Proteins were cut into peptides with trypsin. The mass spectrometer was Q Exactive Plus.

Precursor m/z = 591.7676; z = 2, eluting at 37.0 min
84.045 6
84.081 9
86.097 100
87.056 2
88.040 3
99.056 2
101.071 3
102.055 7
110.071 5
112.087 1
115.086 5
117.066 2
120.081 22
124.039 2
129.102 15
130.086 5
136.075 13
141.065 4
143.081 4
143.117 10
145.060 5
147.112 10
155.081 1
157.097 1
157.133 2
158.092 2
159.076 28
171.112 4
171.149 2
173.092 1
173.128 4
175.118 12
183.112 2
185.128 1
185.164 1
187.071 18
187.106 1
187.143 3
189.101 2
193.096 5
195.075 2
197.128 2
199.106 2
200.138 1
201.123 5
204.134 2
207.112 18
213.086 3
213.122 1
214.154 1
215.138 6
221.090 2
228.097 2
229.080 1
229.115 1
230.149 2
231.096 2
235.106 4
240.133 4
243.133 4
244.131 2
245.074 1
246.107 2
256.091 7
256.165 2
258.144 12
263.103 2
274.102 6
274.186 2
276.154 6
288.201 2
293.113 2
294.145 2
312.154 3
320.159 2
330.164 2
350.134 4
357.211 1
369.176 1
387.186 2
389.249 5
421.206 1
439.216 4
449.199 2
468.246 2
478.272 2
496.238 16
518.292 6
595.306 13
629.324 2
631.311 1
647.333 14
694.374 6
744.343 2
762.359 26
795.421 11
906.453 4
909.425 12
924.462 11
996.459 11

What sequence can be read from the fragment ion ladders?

Taking the precursor at m/z 591.7676 with its charge of 2+, we get a neutral mass of 1181.521 Da.

The y ladder begins at 19.018 (water plus a proton) and is read from the C-terminus:
y1 175.118: +156.100 = R
y2 288.201: +113.083 = L/I
y3 389.249: +101.048 = T
y4 518.292: +129.043 = E
y5 647.333: +129.041 = E
y6 762.359: +115.026 = D
y7 909.425: +147.066 = F
y8 996.459: +87.034 = S
Delta mass, final y ion to intact peptide (MH+): 186.07 = tentatively W, or A + D, or E + G, order unknown

The b ladder begins at 1.007 (a proton) and is read from the N-terminus:
b 187.071: +186.064 = tentatively W, or A + D, or E + G, order unknown
b 274.102: +87.031 = S

These singly charged ions give only part of the sequence: <186.064>SFDEETLR. Each L may be isoleucine.

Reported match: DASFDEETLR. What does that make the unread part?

186.064 = DA (calculated 186.064)
Total: 1181.520 Da calculated, 1181.521 Da from the precursor.

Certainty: near certain, 99%
Annotated peaks: immonium E-H2O 84.045, immonium L/I 86.097, a1 88.040, immonium E 102.055, immonium R-NH3 112.087, immonium F 120.081, y1-NH3 158.092, a2 159.076, y1 175.118, b2 187.071, int. TL-CO 187.143, int. TL-H2O 197.128, int. SF-CO 207.112, int. ET-H2O 213.086, int. TL 215.138, int. ET 231.096, int. SF 235.106, int. DE 245.074, a3 246.107, b3-H2O 256.091, int. FD 263.103, b3 274.102, y2 288.201, int. SFD 350.134, y3 389.249, y4 518.292, y5-H2O 629.324, y5 647.333, y6-H2O 744.343, y6 762.359, y7 909.425, y8 996.459